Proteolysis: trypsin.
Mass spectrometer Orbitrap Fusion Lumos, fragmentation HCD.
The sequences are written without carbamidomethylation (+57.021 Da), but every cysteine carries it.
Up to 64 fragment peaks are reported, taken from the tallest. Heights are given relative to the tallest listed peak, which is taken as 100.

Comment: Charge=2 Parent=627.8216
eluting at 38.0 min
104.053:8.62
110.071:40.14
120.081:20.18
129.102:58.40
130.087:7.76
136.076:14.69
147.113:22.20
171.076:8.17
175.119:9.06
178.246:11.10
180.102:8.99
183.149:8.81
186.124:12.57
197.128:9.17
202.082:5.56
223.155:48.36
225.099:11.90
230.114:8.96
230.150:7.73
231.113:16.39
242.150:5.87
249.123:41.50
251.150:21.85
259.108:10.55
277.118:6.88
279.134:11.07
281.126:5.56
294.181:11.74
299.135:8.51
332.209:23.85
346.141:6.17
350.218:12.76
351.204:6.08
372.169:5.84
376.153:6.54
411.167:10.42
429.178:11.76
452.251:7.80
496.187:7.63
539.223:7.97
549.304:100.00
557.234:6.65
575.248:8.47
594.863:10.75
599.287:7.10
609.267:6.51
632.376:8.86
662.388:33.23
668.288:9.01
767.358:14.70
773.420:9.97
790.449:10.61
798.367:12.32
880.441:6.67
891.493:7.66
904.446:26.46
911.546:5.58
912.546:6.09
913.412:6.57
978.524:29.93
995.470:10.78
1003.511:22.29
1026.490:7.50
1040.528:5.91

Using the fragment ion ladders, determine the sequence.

For the precursor at m/z 627.8216 in charge state 2+, the neutral mass is 1253.629 Da.

y series, read from the C-terminus, beginning at water plus a proton (19.018):
y1 147.113: +128.095 = K
y2 294.181: +147.068 = F
y3 351.204: +57.023 = G
y4 452.251: +101.047 = T
y5 549.304: +97.053 = P
y6 662.388: +113.084 = L/I
y7 790.449: +128.061 = Q
y8 891.493: +101.044 = T
y9 978.524: +87.031 = S
How far from the last y ion to MH+? 276.11 = a gap that could be E + F

The b series goes from the N-terminus, and its starting value is a proton (1.007):
b2 277.118: +276.111 = a gap that could be E + F
b? 904.446: +627.328 = an unread stretch
(MH+ - H2O) less the final b ion: 332.18 = an unread stretch

Combined: <276.111>STQLPTGFK. These steps give only the mass of each gap. L = Leu or Ile.

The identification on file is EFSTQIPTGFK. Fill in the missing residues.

276.111: EF, 276.111 by calculation
Calculated mass 1253.629 Da; observed 1253.629 Da.

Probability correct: 99%
Assignments: y1 at 147.113, y2 at 294.181, y3 at 351.204, y4 at 452.251, y5 at 549.304, y6 at 662.388, y7 at 790.449, y8 at 891.493, y9 at 978.524, b2 at 277.118, b8 at 904.446, y1-18 at 129.102, y1-17 at 130.087, y7-17 at 773.420, b2-18 at 259.108, b3-18 at 346.141, b5-18 at 575.248, a2 at 249.123, imm F at 120.081